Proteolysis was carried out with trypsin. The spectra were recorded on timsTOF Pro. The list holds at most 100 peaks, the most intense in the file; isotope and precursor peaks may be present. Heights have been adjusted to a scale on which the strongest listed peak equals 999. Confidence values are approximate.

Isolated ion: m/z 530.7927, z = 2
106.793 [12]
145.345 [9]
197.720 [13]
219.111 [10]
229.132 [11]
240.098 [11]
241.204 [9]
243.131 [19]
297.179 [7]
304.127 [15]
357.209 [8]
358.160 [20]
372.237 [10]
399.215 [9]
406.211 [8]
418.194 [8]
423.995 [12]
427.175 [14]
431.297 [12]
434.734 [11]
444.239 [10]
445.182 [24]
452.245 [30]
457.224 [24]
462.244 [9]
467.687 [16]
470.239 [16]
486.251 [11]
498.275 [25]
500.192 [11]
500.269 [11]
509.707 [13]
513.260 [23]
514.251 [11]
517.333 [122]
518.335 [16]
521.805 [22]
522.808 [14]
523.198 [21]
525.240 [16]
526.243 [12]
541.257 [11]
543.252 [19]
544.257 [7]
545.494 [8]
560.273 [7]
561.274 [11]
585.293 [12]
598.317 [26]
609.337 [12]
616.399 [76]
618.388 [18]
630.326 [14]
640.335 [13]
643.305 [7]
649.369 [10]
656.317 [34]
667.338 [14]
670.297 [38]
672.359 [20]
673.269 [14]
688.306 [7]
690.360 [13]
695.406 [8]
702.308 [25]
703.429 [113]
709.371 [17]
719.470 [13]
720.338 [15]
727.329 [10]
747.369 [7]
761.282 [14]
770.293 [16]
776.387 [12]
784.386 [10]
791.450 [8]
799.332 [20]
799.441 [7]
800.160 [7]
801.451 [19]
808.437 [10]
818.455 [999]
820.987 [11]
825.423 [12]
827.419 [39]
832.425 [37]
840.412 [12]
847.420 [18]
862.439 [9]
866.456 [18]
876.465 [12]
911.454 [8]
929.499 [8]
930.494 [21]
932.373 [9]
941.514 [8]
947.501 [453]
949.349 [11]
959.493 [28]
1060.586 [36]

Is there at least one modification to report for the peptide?
No modifications to list.

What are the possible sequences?
LEDSVSGIIK - 99%

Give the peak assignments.
243.131: b(2)
357.209: int(VSGI)
358.160: b(3)
427.175: b(4)-18
445.182: b(4)
517.333: y(5)
518.335: y(5) M+1
616.399: y(6)
670.297: b(7)-18
688.306: b(7)
703.429: y(7)
818.455: y(8)
929.499: y(9)-18
947.501: y(9)
1060.586: precursor

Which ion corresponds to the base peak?
m/z 818.455 is due to y(8), that is, the last 8 residues (DSVSGIIK), charge 1+.